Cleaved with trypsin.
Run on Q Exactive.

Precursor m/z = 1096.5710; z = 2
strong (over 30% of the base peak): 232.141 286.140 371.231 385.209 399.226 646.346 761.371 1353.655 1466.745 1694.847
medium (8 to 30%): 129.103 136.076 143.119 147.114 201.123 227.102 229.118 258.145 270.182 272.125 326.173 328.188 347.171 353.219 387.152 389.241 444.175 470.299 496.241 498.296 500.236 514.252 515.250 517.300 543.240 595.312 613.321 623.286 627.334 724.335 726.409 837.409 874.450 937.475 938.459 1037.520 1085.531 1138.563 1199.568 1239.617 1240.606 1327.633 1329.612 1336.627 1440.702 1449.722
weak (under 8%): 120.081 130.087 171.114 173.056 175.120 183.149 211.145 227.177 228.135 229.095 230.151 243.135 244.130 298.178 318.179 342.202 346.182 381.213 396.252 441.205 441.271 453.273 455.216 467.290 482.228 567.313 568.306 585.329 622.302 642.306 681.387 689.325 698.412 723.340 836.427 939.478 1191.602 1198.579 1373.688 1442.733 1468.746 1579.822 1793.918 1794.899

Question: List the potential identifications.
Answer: LDGLVDLINTTYLDEGALEK
Confidence in the match: 99%

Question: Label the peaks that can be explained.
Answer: 129.103 = y1-H2O, 130.087 = y1-NH3, 136.076 = immonium Y, 143.119 = GL-CO internal, 147.114 = y1, 171.114 = GL internal, 173.056 = DG internal, 201.123 = a2, 227.177 = LI internal, 228.135 = IN internal, 229.118 = b2, 243.135 = LE internal, 258.145 = a3, 270.182 = GLV internal, 286.140 = b3, 328.188 = LVD internal, 342.202 = DLI internal, 371.231 = y3-H2O, 381.213 = b4-H2O, 385.209 = DGLV internal, 389.241 = y3, 399.226 = b4, 441.271 = LVDL internal, 470.299 = a5, 498.296 = b5, 517.300 = y5, 585.329 = a6, 595.312 = b6-H2O, 613.321 = b6, 646.346 = y6, 698.412 = a7, 726.409 = b7, 761.371 = y7, 874.450 = y8, 1037.520 = y9, 1138.563 = y10, 1239.617 = y11, 1336.627 = y12-NH3, 1353.655 = y12, 1449.722 = y13-NH3, 1466.745 = y13, 1579.822 = y14, 1694.847 = y15, 1793.918 = y16

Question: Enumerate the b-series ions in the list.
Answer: b2, b3, b4, b5, b6 and b7.